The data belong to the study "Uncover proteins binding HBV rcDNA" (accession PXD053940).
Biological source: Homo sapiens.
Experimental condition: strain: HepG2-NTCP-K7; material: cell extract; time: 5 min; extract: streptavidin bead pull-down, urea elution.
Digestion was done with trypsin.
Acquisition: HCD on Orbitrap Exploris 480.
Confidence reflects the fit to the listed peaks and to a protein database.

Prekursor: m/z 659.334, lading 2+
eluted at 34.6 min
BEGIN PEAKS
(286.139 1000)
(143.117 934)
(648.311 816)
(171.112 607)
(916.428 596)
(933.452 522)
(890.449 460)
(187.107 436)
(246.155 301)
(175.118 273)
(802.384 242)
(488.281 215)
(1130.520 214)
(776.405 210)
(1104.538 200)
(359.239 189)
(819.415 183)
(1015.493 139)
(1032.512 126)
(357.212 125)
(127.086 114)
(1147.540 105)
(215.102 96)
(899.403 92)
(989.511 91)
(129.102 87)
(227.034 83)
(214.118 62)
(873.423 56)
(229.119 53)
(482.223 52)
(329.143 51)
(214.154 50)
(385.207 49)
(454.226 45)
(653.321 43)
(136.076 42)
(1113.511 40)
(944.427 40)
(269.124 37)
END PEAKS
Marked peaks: 175.118 = y1 +R | 246.155 = y2 +A | 359.239 = y3 +I | 488.281 = y4 +E | 648.311 = y5 +C(cam) | 819.415 = y6 +K(carb) | 933.452 = y7 +N | 1147.540 = y9 +DV | 171.112 = b2 +GL | 286.139 = b3 +D | 385.207 = b4 +V | 802.384 = y6-NH3 | 916.428 = y7-NH3 | 1015.493 = y8-NH3 | 1130.520 = y9-NH3 | 482.223 = b5-NH3 | 653.321 = b6-NH3 | 143.117 = a2 | 357.212 = a4 | 187.107 = internal-DV-CO | 214.118 = internal-VN | 215.102 = internal-DV | 229.119 = internal-LD | 329.143 = internal-DVN
Suggested sequence: GLDVNK(carb)C(cam)EIAR
Match confidence: high
Other candidates: none found
PTMs: carbamylation on K6 and carbamidomethylation on C7; Molecular formula: C53H92N18O19S; Monoisotopic mass: 1316.6507 Da; Matched intensity: 80%; Bonds covered: 9 of 10; Organism: Homo sapiens